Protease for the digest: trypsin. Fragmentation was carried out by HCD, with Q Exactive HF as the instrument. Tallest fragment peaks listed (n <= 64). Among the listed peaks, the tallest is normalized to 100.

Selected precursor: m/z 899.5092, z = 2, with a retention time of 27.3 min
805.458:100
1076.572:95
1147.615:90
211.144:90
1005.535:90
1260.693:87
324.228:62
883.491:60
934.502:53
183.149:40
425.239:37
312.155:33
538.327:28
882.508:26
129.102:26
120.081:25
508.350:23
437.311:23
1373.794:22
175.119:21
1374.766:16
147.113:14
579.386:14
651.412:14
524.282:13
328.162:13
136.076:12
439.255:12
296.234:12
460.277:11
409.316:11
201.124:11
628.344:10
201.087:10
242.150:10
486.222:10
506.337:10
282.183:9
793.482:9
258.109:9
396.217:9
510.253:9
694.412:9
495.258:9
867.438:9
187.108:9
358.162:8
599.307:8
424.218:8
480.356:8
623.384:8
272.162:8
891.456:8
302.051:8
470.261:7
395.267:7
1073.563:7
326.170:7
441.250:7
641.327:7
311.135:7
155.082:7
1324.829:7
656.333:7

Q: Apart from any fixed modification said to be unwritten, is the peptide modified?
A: No modifications to list.

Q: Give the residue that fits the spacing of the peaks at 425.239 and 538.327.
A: The spacing of 113.088 matches leucine or isoleucine (L/I), whose residue mass is 113.084.

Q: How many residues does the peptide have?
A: 17 residues long.

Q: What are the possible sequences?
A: DVPLILAAAEPIASVYR
Confidence in the match: 0.99

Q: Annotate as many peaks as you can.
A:
mz,ion
175.119,y1
524.282,y4
805.458,y7
934.502,y8
1005.535,y9
1076.572,y10
1147.615,y11
1260.693,y12
1373.794,y13
312.155,b3
425.239,b4
538.327,b5
651.412,b6
793.482,b8
187.108,a2
183.149,int. PL-CO
201.087,int. AE
211.144,int. PL
272.162,int. IAS
282.183,int. PIA
324.228,int. PLI
437.311,int. PLIL
508.350,int. PLILA
579.386,int. PLILAA
136.076,immonium Y

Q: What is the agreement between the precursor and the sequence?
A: Error in ppm: +0.1 (calculated m/z 899.5091).

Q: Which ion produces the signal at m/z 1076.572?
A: The peak at m/z 1076.572 belongs to y10, i.e. the last 10 residues (AAEPIASVYR), charge 1+.